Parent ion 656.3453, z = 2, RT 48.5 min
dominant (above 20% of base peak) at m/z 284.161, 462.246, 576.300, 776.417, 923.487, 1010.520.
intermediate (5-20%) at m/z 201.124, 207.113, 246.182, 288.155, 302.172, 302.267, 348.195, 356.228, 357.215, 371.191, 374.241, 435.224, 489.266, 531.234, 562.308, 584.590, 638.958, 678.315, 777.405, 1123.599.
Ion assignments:
246.18 y2
374.24 y3
489.27 y4
576.30 y5
776.42 y6
923.49 y7
462.25 y7²⁺
1010.52 y8
1123.60 y9
562.31 y9²⁺
302.17 b3
356.23 y3-H2O
357.22 y3-NH3
284.16 b3-H2O
371.19 b4-H2O
201.12 int. SL
288.16 int. K(+72.02)S
348.20 int. FK(+72.02)
435.22 int. SFK(+72.02)
Candidate: TSLSFK(+72.02)SDQVK (more likely than not)
Measured neutral mass: 1310.676 Da

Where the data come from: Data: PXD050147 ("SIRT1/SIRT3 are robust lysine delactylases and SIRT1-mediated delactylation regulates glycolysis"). Sample from Homo sapiens. Recorded for this sample: strain: HepG2; material: cells; health: hepatoblastoma; genotype: SIRT1 knockout; extract: lysine lactylation peptide enrichment (pan anti-Kla). For digestion, trypsin was used. Acquisition: HCD on Q Exactive HF.